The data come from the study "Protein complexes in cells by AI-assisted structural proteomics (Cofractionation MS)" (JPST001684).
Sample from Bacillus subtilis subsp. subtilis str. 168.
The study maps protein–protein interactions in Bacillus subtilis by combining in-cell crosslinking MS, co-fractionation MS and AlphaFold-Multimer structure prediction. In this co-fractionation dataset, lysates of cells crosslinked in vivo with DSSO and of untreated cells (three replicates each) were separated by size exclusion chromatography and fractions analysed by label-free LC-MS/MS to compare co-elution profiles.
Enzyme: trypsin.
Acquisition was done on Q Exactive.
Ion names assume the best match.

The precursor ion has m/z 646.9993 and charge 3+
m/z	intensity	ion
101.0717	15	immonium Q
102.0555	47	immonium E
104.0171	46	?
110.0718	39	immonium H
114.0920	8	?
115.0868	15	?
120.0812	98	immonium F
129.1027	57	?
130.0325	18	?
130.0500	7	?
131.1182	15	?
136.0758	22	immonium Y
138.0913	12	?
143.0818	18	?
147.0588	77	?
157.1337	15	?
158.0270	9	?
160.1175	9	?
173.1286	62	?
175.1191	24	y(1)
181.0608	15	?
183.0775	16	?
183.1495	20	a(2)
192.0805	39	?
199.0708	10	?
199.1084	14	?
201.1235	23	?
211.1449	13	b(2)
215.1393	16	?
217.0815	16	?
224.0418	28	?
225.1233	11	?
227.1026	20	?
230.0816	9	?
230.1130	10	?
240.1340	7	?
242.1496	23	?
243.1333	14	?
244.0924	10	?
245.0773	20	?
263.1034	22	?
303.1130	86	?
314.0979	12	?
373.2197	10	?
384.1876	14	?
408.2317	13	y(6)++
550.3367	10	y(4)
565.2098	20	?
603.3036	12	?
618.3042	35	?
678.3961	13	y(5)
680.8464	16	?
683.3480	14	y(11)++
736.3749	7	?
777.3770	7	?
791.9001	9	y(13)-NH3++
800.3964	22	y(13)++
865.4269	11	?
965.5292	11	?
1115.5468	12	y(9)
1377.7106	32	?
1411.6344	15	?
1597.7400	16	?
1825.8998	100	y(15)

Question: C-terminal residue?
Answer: R, arginine.

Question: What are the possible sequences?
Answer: {"LPESFHINADHQVLYR": "99%"}

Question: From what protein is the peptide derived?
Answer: DNA polymerase III subunit alpha (dnaE, O34623), residues 1085 to 1100.

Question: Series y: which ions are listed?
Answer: y1, y4, y5, y6, y9, y11, y13 and y15.